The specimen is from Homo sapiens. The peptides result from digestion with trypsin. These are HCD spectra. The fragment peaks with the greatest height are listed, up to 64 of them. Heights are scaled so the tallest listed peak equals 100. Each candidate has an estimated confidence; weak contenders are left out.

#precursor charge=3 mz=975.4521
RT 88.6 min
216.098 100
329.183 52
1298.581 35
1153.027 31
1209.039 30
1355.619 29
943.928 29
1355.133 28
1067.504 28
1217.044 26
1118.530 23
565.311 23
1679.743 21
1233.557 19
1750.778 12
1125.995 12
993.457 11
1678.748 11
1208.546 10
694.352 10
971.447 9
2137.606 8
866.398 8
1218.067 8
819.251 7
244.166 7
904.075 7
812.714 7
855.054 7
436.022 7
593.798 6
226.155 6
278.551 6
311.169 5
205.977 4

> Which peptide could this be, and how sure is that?
  SQLYQGDFVHAMEGKDFNYEYVQR (prob. 0.99)

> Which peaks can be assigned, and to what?
mz,ion
565.311,y4
694.352,y5 +E
1118.530,y8 +FNY
1233.557,y9 +D
1678.748,y13
943.928,y15^2+ +HA
993.457,y16^2+ +V
1153.027,y19^2+ +GDF
1217.044,y20^2+ +Q
1298.581,y21^2+ +Y
1355.133,y22^2+ +L
216.098,b2 +SQ
329.183,b3 +L
866.398,y14-H2O^2+
1208.546,y20-NH3^2+
311.169,b3-H2O
1679.743,y13 iso1

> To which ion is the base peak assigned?
m/z 216.098 is due to b2, that is, the first 2 residues (SQ), charge 1+.